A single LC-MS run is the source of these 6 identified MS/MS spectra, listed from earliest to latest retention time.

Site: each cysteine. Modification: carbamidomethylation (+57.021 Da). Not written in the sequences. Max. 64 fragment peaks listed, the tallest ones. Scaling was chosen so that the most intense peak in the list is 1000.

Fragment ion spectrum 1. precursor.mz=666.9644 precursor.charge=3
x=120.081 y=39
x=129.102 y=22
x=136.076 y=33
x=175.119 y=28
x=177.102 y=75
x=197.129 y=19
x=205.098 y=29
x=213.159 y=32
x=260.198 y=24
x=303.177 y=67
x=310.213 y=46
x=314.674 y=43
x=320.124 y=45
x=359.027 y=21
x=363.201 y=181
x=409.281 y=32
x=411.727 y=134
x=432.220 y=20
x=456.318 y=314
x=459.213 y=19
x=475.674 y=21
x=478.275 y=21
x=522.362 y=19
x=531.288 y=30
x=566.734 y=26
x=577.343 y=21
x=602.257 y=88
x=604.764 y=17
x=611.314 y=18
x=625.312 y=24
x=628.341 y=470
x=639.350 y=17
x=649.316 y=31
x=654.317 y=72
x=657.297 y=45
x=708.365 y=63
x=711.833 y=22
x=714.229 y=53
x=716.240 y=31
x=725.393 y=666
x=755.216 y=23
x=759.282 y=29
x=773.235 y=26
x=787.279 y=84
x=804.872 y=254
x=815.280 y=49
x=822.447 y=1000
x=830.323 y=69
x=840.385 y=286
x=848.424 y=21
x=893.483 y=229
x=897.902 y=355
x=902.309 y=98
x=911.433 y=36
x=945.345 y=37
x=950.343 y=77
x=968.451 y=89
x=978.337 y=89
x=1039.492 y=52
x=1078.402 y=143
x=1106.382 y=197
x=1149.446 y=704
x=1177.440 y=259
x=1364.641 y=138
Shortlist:
1. GFDAGEDTYQAPPPVEQR with a sodium ion in place of a proton (+21.982 Da) (unlocalised) | 90%
Fragment annotation:
| m/z | ion |
|---|---|
| 175.119 | y1 +R |
| 303.177 | y2 +Q |
| 432.220 | y3 +E |
| 531.288 | y4 +V |
| 628.341 | y5 +P |
| 314.674 | y5^2 |
| 725.393 | y6 +P |
| 363.201 | y6^2 |
| 822.447 | y7 +P |
| 411.727 | y7^2 |
| 893.483 | y8 +A |
| 711.833 | y12^2 |
| 804.872 | y14^2 +GE |
| 840.385 | y15^2 +A |
| 897.902 | y16^2 +D |
| 205.098 | b2 +GF |
| 320.124 | b3 +D |
| 714.229 | b7 |
| 815.280 | b8 +T |
| 978.337 | b9 +Y |
| 1177.440 | b11 +QA |
| 611.314 | y5-17 |
| 708.365 | y6-17 |
| 177.102 | a2 |
| 1149.446 | a11 |
| 197.129 | internal-PV |
| 120.081 | imm. F |
| 136.076 | imm. Y |

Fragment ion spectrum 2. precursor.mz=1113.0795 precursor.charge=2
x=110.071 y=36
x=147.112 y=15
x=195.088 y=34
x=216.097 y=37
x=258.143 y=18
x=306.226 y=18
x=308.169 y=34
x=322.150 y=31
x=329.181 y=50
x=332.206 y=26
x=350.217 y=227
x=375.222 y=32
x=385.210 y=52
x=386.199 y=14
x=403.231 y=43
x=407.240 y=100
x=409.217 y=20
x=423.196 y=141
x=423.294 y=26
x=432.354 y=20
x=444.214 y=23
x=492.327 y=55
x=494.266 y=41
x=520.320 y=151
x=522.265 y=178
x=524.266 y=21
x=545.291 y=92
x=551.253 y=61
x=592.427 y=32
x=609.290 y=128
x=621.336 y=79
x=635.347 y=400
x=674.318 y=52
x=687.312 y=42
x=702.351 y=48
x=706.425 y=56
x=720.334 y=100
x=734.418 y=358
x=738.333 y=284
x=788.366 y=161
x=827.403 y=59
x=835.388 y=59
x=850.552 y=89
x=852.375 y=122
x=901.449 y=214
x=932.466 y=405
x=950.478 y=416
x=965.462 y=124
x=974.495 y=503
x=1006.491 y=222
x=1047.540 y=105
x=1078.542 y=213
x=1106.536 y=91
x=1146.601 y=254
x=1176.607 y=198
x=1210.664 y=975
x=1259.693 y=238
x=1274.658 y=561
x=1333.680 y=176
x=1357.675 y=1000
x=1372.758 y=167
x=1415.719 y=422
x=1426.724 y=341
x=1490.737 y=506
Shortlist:
1. IVHGLDVSEPVLLNESM(+15.99)VEK at M+1 | 99%
Fragment annotation:
| m/z | ion |
|---|---|
| 147.112 | y1 +K |
| 375.222 | y3 +VE |
| 522.265 | y4 +M(+15.99) |
| 609.290 | y5 +S |
| 738.333 | y6 +E |
| 852.375 | y7 +N |
| 965.462 | y8 +L |
| 1078.542 | y9 +L |
| 1274.658 | y11 +PV |
| 702.351 | y12^2 +E |
| 1490.737 | y13 +S |
| 1006.491 | y18^2 |
| 350.217 | b3 +IVH |
| 407.240 | b4 +G |
| 520.320 | b5 +L |
| 635.347 | b6 +D |
| 734.418 | b7 +V |
| 950.478 | b9 +SE |
| 1047.540 | b10 +P |
| 524.266 | b10^2 |
| 1146.601 | b11 +V |
| 1259.693 | b12 +L |
| 1372.758 | b13 +L |
| 258.143 | y2-18 |
| 545.291 | y5-64 |
| 720.334 | y6-18 |
| 1210.664 | y11-64 |
| 974.495 | y18-64^2 |
| 332.206 | b3-18 |
| 932.466 | b9-18 |
| 621.336 | b12-18^2 |
| 492.327 | a5 |
| 706.425 | a7 |
| 195.088 | internal-HG |
| 308.169 | internal-HGL |
| 423.196 | internal-HGLD |
| 423.294 | internal-PVLL |
| 110.071 | imm. H |

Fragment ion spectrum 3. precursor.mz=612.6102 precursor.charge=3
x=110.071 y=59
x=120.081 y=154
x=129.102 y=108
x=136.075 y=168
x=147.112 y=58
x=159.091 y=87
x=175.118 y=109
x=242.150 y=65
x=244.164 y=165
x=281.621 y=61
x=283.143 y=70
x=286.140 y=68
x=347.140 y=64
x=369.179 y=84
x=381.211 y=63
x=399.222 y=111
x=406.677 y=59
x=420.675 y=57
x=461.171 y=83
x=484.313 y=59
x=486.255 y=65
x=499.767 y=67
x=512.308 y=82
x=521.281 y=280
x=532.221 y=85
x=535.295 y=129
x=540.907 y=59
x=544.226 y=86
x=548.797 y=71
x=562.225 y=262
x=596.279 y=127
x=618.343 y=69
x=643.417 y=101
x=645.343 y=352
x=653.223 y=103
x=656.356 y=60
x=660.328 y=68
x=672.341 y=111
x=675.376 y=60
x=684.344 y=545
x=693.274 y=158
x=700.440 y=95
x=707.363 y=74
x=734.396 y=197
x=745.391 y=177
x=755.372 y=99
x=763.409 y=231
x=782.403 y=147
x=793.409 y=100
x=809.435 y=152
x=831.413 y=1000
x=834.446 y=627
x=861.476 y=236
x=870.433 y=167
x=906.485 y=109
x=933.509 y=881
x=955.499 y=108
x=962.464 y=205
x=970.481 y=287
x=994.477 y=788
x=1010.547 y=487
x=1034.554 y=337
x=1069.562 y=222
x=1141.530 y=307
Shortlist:
1. THDAHMFYFYFQAR at M+2 | 99%
Fragment annotation:
| m/z | ion |
|---|---|
| 175.118 | y1 +R |
| 521.281 | y4 +FQA |
| 684.344 | y5 +Y |
| 831.413 | y6 +F |
| 994.477 | y7 +Y |
| 281.621 | b5^2 |
| 693.274 | b6 +M |
| 347.140 | b6^2 |
| 420.675 | b7^2 +F |
| 544.226 | b5-18 |
| 110.071 | imm. H |
| 120.081 | imm. F |
| 136.075 | imm. Y |

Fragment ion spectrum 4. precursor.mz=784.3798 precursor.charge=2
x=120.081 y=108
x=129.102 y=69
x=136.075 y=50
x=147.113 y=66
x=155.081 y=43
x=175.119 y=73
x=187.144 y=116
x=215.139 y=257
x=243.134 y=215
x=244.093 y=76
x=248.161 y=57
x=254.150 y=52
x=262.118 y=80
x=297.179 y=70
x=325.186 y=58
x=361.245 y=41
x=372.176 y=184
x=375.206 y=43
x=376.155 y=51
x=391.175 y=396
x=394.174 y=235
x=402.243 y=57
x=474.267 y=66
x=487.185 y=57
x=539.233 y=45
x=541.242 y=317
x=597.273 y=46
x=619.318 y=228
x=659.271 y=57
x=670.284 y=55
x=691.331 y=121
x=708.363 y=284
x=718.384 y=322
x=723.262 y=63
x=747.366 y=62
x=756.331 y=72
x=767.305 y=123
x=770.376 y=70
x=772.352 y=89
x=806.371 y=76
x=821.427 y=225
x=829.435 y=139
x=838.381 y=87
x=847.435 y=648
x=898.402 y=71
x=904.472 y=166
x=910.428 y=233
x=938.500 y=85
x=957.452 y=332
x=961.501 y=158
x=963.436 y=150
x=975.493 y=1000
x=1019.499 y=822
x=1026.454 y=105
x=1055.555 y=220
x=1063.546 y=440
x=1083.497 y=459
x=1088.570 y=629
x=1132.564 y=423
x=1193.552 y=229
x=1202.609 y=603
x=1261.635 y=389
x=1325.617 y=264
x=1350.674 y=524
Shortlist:
1. LEEIDM(+15.99)LW(+31.99)EITK | 85%
2. other | 15%
Fragment annotation:
| m/z | ion |
|---|---|
| 147.113 | y1 +K |
| 248.161 | y2 +T |
| 361.245 | y3 +I |
| 708.363 | y5 +W(+31.99)E |
| 1083.497 | y8 +DM(+15.99)L |
| 1325.617 | y10 +EI |
| 243.134 | b2 +LE |
| 372.176 | b3 +E |
| 129.102 | y1-18 |
| 691.331 | y5-17 |
| 904.472 | y7-64 |
| 1019.499 | y8-64 |
| 1261.635 | y10-64 |
| 215.139 | a2 |

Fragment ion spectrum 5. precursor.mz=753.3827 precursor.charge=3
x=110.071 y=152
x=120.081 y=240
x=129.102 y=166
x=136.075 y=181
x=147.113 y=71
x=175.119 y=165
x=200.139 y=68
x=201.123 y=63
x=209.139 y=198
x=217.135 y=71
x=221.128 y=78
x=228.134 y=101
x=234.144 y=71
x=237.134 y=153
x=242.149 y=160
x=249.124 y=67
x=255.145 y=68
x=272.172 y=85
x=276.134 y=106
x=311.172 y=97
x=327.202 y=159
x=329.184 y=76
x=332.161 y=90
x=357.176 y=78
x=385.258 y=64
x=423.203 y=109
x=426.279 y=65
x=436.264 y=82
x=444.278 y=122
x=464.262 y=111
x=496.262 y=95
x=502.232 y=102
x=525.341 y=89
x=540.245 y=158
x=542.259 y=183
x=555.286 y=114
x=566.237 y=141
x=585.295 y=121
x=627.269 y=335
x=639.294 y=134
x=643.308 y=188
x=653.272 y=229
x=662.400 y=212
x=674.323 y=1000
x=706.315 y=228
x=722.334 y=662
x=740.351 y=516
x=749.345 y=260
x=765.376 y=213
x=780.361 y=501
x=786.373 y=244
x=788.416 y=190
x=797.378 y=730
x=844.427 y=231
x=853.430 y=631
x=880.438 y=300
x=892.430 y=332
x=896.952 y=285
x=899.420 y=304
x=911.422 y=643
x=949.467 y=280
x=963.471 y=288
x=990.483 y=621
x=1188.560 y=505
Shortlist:
1. HVNIVVVELM(+15.99)DHLLSSYDR at M+3 | 85%
2. other | 15%
Fragment annotation:
| m/z | ion |
|---|---|
| 175.119 | y1 +R |
| 540.245 | y4 +SYD |
| 627.269 | y5 +S |
| 740.351 | y6 +L |
| 853.430 | y7 +L |
| 990.483 | y8 +H |
| 797.378 | y13^2 |
| 237.134 | b2 +HV |
| 464.262 | b4 +NI |
| 662.400 | b6 +VV |
| 722.334 | y6-18 |
| 1188.560 | y10-64 |
| 674.323 | y11-18^2 |
| 765.376 | y13-64^2 |
| 209.139 | a2 |
| 436.264 | a4 |
| 200.139 | internal-NI-28 |
| 201.123 | internal-LS |
| 228.134 | internal-NI |
| 327.202 | internal-VNI |
| 110.071 | imm. H |
| 136.075 | imm. Y |

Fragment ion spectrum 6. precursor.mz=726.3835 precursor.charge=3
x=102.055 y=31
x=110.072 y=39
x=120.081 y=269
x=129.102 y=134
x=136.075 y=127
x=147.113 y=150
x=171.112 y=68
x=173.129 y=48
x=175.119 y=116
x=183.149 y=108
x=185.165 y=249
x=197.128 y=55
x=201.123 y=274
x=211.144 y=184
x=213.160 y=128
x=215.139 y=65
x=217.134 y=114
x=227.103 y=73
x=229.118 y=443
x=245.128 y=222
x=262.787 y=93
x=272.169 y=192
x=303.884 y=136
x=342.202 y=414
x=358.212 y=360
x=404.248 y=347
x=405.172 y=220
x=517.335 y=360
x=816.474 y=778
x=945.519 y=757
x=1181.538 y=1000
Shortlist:
1. DLIVPSDGFSSIEDALLGLSK at M+1 | 90%
Fragment annotation:
| m/z | ion |
|---|---|
| 147.113 | y1 +K |
| 404.248 | y4 +GLS |
| 517.335 | y5 +L |
| 816.474 | y8 +DAL |
| 945.519 | y9 +E |
| 229.118 | b2 +DL |
| 342.202 | b3 +I |
| 129.102 | y1-18 |
| 201.123 | a2 |
| 171.112 | internal-LG |
| 185.165 | internal-IV-28 |
| 197.128 | internal-VP |
| 213.160 | internal-IV |
| 102.055 | imm. E |
| 120.081 | imm. F |

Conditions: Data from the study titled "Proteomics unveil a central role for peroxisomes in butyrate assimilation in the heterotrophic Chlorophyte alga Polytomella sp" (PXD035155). The origin of the sample is Polytomella sp. SAG 198.80. Sample details: strain: SAG 198.80; material: cells; medium: HBP medium with butyrate (1 gC/L); time: exponential growth phase. Proteins were digested with trypsin. Acquired on Q Exactive HF.